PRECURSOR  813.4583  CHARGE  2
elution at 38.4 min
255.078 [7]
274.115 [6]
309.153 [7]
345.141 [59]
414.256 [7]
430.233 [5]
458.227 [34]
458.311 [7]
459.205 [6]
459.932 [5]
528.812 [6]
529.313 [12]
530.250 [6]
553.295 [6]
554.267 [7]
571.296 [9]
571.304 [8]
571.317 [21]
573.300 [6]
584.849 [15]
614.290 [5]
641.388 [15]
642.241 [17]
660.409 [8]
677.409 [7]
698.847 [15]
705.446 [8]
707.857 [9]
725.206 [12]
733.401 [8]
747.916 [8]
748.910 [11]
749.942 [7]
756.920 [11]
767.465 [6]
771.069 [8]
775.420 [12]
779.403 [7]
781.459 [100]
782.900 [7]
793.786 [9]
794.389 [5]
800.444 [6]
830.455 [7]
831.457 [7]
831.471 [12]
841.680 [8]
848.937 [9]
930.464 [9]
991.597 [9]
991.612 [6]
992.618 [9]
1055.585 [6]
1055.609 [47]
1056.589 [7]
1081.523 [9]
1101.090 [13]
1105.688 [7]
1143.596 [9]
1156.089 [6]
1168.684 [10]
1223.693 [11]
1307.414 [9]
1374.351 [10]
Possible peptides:
* [Acetyl]-SSGALLPKPQM[Oxidation]RGLL	0.99
Elemental formula: C71H124N20O21S | Theoretical neutral mass: 1624.8971 Da | Error: +3.1 ppm | Share of listed intensity explained: 44% | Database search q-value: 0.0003 | Protein match: Cytochrome c oxidase subunit 6C (Cox6c, Q9CPQ1) | Position in protein: 2-16 | Species: Mus musculus
Annotated peaks: 781.459: precursor-64(2+), 345.141: b4, 1055.609: y9, 458.227: b5, 584.849: y10(2+), 641.388: y11(2+), 1168.684: y10, 733.401: y6, 747.916: b14(2+), 571.304: b6, 831.457: y7+i, 830.455: y7, 458.311: y4, 553.295: b6-18, 430.233: a5

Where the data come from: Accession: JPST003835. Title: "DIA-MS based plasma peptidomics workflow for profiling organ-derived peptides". The sample was obtained from Mus musculus. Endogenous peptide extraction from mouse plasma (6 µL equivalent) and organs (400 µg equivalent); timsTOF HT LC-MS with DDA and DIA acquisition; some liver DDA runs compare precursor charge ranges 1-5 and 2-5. Sample conditions: material: liver; extract: endogenous peptide extract. No digest: the peptides were measured without adding a protease. The experiment used timsTOF HT as its mass spectrometer.